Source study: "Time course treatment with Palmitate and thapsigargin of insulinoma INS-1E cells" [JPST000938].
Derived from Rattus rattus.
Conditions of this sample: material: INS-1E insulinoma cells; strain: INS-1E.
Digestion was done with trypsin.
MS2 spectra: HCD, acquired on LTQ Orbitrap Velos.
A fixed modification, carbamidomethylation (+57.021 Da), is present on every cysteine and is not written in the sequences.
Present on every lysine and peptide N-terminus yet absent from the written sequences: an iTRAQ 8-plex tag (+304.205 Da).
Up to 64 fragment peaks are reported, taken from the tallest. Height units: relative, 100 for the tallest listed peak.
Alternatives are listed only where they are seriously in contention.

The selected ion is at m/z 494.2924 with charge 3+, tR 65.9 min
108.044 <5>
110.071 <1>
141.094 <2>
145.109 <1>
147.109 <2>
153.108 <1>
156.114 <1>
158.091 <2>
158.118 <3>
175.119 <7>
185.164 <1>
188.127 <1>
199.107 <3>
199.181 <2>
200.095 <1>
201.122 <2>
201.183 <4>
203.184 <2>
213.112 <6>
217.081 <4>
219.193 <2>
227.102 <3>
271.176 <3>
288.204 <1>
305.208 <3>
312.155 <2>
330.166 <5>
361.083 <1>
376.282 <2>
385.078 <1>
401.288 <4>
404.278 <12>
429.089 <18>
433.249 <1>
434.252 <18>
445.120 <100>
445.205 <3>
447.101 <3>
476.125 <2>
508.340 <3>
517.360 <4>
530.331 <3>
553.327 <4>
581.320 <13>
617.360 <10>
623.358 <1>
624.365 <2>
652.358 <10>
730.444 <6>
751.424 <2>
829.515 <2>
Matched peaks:
y(1) +R 175.12
y(2) +L 288.20
y(3) +L 401.29
y(4) +E 530.33
y(5) +S 617.36
y(6) +L 730.44
y(7) +V 829.52
b(1) +E 434.25
b(2) +F 581.32
b(3) +A 652.36
b(4) +V 751.42
y(1)-NH3 158.09
y(2)-NH3 271.18
a(2) 553.33
a(3) 624.37
internal LSE-H2O 312.16
internal LSE 330.17
intact tag 305.21
Call: EFAVLSELLR
Confidence: high, 99%
Also possible: nothing close
Modifications: only the fixed ones
Molecular formula: C61[13C]7H113N16[15N]O19
Theoretical neutral mass: 1479.8604 Da
Precursor error: -3.4 ppm
Explained intensity: 32%
Cleavages seen: 9 of 9
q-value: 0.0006
From protein: RAB2, member RAS oncogene family-like (Ralgdsl2, A0ABZ3NN63)
Location: 463-472
Precursor neutral mass: 1479.855 Da
Order not fixed by the main ion series: none